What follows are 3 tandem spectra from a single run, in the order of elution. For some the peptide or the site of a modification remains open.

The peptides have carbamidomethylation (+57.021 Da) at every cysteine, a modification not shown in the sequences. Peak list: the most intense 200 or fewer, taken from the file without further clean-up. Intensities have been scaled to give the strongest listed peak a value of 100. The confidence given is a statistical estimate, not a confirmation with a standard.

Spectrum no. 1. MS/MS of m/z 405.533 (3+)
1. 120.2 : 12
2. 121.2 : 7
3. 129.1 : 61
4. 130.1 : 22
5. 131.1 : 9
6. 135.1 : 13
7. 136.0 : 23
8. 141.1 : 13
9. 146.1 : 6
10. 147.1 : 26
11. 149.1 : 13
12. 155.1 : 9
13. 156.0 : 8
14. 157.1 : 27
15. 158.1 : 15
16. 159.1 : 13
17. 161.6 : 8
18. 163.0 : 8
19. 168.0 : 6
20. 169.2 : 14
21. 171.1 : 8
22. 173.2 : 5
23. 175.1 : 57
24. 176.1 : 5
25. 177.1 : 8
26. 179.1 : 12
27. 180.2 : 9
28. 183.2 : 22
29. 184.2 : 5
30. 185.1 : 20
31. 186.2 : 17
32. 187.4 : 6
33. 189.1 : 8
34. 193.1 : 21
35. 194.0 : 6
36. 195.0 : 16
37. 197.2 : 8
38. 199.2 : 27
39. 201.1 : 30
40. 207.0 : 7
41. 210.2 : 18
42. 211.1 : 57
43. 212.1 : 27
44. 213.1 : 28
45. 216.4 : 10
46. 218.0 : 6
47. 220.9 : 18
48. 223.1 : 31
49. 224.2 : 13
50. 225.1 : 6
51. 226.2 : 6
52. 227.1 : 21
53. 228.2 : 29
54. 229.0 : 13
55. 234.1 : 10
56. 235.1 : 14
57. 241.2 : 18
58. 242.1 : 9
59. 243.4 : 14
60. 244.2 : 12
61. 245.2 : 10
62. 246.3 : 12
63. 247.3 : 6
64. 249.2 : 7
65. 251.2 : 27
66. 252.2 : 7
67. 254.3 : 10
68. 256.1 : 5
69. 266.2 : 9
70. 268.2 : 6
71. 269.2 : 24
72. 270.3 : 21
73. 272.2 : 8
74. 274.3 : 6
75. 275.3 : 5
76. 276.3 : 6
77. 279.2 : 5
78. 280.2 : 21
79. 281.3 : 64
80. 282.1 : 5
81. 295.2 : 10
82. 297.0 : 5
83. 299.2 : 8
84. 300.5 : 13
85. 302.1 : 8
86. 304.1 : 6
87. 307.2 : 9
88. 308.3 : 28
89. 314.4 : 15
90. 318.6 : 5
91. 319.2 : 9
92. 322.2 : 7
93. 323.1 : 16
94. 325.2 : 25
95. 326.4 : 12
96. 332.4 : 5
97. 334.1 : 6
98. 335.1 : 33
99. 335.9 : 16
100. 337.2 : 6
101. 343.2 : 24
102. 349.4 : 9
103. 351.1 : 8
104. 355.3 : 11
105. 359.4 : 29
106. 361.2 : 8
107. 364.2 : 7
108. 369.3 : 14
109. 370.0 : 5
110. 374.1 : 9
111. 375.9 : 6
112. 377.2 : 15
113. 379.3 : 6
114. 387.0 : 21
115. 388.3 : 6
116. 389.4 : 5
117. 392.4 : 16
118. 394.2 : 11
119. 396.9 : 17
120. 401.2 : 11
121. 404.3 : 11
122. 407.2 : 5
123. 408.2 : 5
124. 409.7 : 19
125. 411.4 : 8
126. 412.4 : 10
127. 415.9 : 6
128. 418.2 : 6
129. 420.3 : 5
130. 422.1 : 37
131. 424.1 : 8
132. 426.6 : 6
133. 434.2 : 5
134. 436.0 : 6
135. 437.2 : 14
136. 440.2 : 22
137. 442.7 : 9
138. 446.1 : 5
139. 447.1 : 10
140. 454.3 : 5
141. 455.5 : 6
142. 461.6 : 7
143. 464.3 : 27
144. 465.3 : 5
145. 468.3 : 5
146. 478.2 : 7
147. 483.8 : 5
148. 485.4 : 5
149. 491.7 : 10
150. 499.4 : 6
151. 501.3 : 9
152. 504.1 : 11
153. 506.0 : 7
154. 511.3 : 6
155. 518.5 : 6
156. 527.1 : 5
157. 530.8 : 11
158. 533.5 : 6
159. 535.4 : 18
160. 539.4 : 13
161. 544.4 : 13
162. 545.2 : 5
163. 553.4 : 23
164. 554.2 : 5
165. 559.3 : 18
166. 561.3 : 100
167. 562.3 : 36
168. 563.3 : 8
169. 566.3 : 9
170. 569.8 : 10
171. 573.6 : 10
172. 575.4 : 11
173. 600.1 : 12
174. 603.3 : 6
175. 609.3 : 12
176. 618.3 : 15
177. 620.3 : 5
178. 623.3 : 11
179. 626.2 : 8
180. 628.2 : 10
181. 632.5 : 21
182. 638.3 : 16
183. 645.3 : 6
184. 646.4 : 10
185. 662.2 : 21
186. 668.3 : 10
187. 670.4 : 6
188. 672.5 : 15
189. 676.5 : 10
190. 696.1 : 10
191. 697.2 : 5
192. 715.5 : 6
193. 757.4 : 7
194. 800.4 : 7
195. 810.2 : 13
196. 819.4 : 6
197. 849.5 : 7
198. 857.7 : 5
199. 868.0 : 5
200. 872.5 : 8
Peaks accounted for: 335.1 y2+, 464.3 y3+, 561.3 y4+, 281.3 y4++, 872.5 y7+, 343.2 b4+, 440.2 b5+, 228.2 b3-H2O+, 147.1 a2+, 157.1 b2-H2O+ or y1-H2O+, 175.1 b2+ or y1+, 465.3 y3+ iso1, 562.3 y4+ iso1
Rank 1: SSAPPITPECR, firm, 99%

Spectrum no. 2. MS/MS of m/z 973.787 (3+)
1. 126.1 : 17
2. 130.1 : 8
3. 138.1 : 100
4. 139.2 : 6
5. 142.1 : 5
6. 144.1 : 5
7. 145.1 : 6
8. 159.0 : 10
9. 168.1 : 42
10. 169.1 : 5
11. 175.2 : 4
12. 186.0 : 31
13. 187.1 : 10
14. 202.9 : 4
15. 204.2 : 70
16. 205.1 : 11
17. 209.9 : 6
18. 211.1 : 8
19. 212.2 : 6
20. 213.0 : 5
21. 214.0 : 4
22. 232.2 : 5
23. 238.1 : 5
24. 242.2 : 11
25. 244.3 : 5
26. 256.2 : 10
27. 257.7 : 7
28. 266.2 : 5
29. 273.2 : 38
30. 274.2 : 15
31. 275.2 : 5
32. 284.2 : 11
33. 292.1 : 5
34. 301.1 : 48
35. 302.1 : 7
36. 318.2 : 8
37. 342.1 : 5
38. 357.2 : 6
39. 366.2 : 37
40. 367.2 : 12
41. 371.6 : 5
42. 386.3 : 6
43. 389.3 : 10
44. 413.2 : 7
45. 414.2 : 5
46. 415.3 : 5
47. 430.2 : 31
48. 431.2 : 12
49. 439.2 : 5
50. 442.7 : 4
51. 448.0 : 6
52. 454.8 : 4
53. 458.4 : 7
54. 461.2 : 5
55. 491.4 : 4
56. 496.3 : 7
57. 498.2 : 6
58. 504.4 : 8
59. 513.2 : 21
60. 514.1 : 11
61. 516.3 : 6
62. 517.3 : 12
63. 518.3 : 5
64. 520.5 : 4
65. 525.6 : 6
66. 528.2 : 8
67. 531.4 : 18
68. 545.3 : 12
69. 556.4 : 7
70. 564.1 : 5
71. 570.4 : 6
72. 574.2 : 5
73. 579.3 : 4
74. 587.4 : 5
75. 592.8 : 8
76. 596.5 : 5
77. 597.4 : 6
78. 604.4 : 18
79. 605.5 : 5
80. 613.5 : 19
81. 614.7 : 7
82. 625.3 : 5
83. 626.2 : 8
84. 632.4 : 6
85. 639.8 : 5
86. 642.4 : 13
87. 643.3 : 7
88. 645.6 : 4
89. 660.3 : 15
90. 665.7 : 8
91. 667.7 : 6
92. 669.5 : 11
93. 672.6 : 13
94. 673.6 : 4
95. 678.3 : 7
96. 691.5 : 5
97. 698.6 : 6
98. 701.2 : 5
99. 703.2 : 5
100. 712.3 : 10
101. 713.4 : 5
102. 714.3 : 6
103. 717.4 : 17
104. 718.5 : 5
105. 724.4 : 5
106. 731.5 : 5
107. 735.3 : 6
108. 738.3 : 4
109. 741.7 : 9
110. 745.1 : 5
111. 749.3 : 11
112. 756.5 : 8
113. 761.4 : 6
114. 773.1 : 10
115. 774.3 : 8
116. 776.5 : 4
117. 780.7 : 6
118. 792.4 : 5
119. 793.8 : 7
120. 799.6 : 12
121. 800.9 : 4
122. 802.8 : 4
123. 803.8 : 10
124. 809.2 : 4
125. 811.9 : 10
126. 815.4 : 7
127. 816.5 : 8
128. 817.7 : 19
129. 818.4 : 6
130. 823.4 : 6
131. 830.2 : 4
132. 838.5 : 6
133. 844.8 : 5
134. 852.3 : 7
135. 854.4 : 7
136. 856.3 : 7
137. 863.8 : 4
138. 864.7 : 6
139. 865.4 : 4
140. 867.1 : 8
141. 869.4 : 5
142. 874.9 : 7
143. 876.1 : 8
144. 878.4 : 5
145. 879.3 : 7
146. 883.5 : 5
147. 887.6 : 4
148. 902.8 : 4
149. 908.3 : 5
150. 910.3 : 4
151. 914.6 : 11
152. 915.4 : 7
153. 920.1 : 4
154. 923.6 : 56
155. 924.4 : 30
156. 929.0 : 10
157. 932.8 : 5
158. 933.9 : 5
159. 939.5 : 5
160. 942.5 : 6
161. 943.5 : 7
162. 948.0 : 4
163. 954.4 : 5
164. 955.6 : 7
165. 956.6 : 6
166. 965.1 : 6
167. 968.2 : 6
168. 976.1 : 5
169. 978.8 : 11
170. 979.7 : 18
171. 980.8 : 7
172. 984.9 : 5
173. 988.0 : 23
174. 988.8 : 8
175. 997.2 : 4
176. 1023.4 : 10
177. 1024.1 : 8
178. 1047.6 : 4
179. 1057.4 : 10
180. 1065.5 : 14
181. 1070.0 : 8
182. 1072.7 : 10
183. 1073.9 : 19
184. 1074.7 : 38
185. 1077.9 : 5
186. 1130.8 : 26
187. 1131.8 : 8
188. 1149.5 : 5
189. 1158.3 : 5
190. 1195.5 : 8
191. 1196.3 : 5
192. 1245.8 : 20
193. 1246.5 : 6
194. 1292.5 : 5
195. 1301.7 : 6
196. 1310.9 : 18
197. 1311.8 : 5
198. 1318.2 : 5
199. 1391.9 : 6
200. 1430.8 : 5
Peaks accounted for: 204.2 y2+, 318.2 y3+, 389.3 y4+, 517.3 y6+, 604.4 y7+, 717.4 y8+, 816.5 y9+, 887.6 y10+, 1047.6 y11+, 817.7 y17++, 545.3 y17+++, 923.6 y19++, 1073.9 y22++, 301.1 b2+, 430.2 b3+, 531.4 b4+, 660.3 b5+, 914.6 y19-H2O++, 284.2 b2-NH3+, 513.2 b4-H2O+, 642.4 b5-H2O+, 273.2 a2+, 159.0 imm(W), 431.2 b3+ iso1, 518.3 y6+ iso1, 605.5 y7+ iso1, 643.3 b5-H2O+ iso1, 718.5 y8+ iso1
Rank 1: NWETEITAQPDGGKTENCAVLSGAANGK with an M+1 precursor, good, 90%

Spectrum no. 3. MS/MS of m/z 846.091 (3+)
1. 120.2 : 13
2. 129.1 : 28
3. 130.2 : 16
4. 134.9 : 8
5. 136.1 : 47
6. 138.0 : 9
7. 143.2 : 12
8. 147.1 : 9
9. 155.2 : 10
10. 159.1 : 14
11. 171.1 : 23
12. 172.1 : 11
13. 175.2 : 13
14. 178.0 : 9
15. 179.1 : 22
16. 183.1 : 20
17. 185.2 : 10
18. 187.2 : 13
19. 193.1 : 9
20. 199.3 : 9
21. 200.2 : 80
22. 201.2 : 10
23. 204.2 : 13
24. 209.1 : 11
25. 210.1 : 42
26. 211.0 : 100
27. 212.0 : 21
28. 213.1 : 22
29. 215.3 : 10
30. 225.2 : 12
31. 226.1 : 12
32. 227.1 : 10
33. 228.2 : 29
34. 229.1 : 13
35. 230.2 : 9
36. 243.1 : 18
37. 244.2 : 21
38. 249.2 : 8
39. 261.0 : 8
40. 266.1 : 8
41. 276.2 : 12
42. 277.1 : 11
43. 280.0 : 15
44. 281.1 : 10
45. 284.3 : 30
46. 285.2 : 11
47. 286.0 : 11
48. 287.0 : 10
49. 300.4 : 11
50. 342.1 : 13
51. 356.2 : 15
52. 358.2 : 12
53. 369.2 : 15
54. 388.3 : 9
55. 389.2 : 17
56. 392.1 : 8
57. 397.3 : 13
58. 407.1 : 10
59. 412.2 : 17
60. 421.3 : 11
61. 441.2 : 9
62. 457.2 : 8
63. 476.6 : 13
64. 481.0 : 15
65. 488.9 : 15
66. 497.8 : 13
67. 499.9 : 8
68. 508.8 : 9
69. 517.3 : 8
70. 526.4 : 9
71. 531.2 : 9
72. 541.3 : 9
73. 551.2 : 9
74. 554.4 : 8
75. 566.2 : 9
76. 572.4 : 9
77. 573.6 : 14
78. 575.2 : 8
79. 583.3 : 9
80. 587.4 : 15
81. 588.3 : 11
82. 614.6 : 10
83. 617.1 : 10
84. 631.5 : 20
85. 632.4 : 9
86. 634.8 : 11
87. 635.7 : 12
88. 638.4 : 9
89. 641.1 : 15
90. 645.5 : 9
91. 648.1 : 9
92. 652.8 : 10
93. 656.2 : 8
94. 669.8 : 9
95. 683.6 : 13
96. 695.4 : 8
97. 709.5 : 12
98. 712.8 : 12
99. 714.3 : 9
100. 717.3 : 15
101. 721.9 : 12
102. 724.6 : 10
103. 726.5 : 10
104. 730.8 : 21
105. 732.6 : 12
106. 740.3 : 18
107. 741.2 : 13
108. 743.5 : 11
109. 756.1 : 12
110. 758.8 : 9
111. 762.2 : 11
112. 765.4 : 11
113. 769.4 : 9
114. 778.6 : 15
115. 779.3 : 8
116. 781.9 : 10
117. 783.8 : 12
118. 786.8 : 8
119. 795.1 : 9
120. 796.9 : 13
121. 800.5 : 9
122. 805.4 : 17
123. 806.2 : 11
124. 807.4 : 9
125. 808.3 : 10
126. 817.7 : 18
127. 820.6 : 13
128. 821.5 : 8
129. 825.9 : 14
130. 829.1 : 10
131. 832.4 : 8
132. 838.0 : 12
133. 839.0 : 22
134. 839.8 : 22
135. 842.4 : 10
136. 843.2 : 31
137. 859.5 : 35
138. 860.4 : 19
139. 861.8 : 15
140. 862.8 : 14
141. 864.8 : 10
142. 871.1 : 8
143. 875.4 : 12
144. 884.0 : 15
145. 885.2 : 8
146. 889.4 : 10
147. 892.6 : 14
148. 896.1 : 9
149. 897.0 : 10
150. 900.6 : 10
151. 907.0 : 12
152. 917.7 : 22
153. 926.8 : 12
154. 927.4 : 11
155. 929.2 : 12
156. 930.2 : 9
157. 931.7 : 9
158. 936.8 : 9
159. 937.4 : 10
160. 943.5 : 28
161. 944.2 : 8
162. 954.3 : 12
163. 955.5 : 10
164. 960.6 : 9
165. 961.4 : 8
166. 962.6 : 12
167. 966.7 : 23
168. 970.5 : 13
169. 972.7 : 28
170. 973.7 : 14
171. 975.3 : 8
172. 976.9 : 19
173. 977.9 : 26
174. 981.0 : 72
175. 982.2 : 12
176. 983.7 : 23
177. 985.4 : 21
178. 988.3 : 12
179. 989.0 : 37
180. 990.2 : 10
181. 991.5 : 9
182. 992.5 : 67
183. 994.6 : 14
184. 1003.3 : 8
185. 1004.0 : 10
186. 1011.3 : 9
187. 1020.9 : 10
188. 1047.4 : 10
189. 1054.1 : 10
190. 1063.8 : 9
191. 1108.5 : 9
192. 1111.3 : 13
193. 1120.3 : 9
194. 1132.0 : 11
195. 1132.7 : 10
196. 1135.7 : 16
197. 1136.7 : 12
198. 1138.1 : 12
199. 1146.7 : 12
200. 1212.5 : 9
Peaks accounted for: 147.1 y1+, 276.2 y2+, 389.2 y3+, 517.3 y4+, 631.5 y5+, 859.5 y7+, 972.7 y8+, 1135.7 y9+, 228.2 b2+, 210.1 b2-H2O+, 200.2 a2+, 136.1 imm(Y), 632.4 y5+ iso1, 860.4 y7+ iso1, 973.7 y8+ iso1, 1136.7 y9+ iso1
Rank 1: NIPTVNENLENYYLEVNQLEK, fair, 80%

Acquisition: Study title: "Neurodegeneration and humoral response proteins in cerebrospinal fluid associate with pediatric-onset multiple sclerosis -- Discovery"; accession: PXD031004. Sampled organism(s): Homo sapiens. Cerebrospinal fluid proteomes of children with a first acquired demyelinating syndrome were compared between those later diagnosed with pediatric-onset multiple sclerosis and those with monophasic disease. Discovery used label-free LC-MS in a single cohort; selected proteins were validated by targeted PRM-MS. Experimental condition: material: cerebrospinal fluid; time: first demyelinating attack. Digested with trypsin. The experiment used Orbitrap Fusion as its mass spectrometer. Expect fragment mass errors of up to 0.5 m/z.